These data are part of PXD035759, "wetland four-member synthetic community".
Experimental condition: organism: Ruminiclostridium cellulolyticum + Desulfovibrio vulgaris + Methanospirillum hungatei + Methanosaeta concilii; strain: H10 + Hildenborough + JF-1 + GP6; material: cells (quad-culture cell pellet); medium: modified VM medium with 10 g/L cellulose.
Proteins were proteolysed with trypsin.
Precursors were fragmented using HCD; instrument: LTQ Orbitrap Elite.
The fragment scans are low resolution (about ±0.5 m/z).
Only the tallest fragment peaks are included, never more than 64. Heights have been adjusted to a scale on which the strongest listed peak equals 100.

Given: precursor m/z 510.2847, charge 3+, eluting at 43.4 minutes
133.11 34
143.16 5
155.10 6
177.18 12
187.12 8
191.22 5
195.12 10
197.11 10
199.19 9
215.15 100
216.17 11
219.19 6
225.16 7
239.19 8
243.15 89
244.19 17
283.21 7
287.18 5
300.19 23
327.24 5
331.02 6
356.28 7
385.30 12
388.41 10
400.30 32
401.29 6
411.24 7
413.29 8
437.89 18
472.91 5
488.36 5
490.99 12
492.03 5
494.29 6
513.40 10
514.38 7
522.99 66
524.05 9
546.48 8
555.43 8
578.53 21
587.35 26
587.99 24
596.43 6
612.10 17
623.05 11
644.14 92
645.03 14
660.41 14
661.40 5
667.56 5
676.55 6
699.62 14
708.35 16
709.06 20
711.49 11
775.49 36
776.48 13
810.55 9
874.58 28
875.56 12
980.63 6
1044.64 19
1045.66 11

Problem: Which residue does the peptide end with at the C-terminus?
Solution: Residue: lysine (K).

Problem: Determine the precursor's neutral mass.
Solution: By the relation M = (m/z − 1.00728) × 3, M is 1527.832 Da.

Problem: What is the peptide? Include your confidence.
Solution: LELEGLVDM[Oxidation]IPRK - 0.99

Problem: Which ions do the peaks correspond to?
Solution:
| m/z | ion |
|---|---|
| 215.15 | a2 |
| 644.14 | y11 2+ |
| 243.15 | b2 |
| 522.99 | y9 2+ |
| 775.49 | y6 |
| 400.30 | y3 |
| 874.58 | y7 |
| 587.35 | y10 2+ |
| 578.53 | y10-H2O 2+ |
| 1044.64 | y9 |
| 437.89 | y7 2+ |
| 708.35 | y12 2+ |
| 660.41 | y5 |
| 699.62 | y12-H2O 2+ |
| 776.48 | y6 isotope |
| 875.56 | y7 isotope |
| 1045.66 | y9 isotope |
| 388.41 | y6 2+ |
| 513.40 | y4 |
| 225.16 | b2-H2O |
| 356.28 | b3 |
| 494.29 | y8 2+ |
| 401.29 | y3 isotope |
| 661.40 | y5 isotope |

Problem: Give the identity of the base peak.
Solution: Peak at m/z 215.15, assigned a2: the first 2 residues (LE), charge 1+, minus CO.

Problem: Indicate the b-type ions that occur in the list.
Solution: b2 and b3.